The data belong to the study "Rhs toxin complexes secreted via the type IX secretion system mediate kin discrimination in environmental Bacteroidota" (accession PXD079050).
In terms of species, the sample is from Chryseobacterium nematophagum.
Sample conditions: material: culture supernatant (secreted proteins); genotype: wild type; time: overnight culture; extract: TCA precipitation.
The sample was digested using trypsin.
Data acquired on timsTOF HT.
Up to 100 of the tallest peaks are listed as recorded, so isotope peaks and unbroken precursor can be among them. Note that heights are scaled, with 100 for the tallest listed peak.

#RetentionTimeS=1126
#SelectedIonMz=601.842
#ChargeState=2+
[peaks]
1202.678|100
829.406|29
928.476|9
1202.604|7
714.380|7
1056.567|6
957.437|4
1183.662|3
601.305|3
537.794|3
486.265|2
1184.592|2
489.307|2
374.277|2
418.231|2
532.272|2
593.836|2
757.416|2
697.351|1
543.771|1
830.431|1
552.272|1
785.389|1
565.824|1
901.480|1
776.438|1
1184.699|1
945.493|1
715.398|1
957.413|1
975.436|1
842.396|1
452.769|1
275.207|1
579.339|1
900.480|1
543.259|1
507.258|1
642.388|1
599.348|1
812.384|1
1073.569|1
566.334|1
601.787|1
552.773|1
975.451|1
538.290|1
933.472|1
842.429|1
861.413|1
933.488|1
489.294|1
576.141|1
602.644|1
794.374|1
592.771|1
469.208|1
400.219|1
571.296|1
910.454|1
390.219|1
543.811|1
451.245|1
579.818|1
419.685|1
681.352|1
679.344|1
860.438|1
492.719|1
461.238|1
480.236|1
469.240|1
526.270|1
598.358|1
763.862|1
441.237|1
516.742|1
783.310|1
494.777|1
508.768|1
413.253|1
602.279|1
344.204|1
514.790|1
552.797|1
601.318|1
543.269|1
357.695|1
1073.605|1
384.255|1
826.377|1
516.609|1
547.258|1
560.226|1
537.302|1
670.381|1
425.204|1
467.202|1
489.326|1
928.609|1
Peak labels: 1202.678 [p], 829.406 [b7], 928.476 [b8], 714.380 [b6], 1056.567 [b9], 486.265 [b4], 489.307 [y4], 374.277 [y3], 697.351 [b6-NH3], 275.207 [y2], 900.480 [a8], 599.348 [b5], 812.384 [b7-NH3], 933.488 [y8], 469.240 [b4-NH3], 357.695 [b6++]
Peptide call: LRSEIDN[Deamidated]VKK [very high]
Modifications: deamidation on N7 | Elemental formula: C51H91N15O18 | Calculated mass: 1201.6667 Da | Intensity explained: 70% | Precursor neutral mass: 1201.669 Da